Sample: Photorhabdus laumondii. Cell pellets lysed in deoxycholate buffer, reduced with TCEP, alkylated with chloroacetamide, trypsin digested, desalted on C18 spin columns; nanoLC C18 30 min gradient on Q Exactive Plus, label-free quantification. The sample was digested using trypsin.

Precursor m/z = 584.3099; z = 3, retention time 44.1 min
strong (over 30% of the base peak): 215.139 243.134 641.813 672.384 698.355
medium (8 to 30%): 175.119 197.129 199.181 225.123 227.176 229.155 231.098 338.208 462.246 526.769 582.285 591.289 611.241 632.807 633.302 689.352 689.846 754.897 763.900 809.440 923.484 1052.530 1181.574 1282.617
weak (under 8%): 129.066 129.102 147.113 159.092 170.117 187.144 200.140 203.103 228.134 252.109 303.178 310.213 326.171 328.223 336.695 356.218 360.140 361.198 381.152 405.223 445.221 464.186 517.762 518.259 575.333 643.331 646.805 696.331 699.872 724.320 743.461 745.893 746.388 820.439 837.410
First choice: EIILTEENHPLTWR [secure]
PTMs: none
Calculated monoisotopic mass: 1749.9050 Da
Error: +1.6 ppm
Share of listed intensity explained: 83%
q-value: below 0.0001
Protein's organism: Photorhabdus laumondii
Stretches of unproven order: E1-I2
Ion assignments: 159.092 (W immonium); 175.119 (y1); 199.181 (internal II-CO); 203.103 (internal TE-CO); 215.139 (a2); 225.123 (b2-H2O); 227.176 (internal II); 231.098 (internal TE); 243.134 (b2); 252.109 (internal NH); 328.223 (a3); 336.695 (y5^2); 338.208 (b3-H2O); 356.218 (b3); 360.140 (internal TEE); 361.198 (y2); 381.152 (internal ENH); 405.223 (y6^2); 445.221 (y3-NH3); 462.246 (y3); 517.762 (y8-H2O^2); 518.259 (y8-NH3^2); 526.769 (y8^2); 575.333 (y4); 582.285 (y9-H2O^2); 591.289 (y9^2); 632.807 (y10-H2O^2); 633.302 (y10-NH3^2); 641.813 (y10^2); 672.384 (y5); 689.352 (y11-H2O^2); 689.846 (y11-NH3^2); 698.355 (y11^2); 745.893 (y12-H2O^2); 746.388 (y12-NH3^2); 754.897 (y12^2); 809.440 (y6); 923.484 (y7); 1052.530 (y8); 1181.574 (y9); 1282.617 (y10)